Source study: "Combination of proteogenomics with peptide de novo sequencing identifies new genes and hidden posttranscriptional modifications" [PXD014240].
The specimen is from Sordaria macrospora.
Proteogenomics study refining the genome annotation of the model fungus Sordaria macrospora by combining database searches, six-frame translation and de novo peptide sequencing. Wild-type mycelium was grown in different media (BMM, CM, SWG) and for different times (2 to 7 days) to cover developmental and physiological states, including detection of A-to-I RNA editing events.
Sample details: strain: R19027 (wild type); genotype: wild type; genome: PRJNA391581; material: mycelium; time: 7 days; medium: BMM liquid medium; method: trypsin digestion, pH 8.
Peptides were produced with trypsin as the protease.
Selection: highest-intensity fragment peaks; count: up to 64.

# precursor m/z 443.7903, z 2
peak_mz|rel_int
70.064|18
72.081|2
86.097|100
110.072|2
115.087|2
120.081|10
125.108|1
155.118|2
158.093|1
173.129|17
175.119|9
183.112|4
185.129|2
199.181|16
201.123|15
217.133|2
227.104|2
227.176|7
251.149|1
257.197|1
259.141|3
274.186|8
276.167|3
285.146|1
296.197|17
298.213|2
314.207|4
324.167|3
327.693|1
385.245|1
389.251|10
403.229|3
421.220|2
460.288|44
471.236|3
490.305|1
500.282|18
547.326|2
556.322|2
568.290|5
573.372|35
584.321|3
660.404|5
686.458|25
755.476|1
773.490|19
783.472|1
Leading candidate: LSLLALTR
Match probability: 0.99
PTMs: none; Monoisotopic mass: 885.5648 Da; Bond coverage: 7 of 7; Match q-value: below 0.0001; Species: Sordaria macrospora; Neutral mass: 885.566 Da
Fragment ions: Imm-L/I (86.10); y1-NH3 (158.09); a2 (173.13); y1 (175.12); b2-H2O (183.11); internal-LA (185.13); internal-LL-CO (199.18); b2 (201.12); internal-LL (227.18); y2-NH3 (259.14); y2 (276.17); b3-H2O (296.20); internal-LLA (298.21); b3 (314.21); internal-SLLA (385.25); y3 (389.25); y4 (460.29); y5 (573.37); y6 (686.46); y7-H2O (755.48); y7 (773.49)
Apparently also in the isolation window: SVHFLPFPEVR, 3+, precursor 443.24. Ions: y2 (274.19); b3 (324.17); y3 (403.23); b4 (471.24); y4 (500.28); b5 (584.32)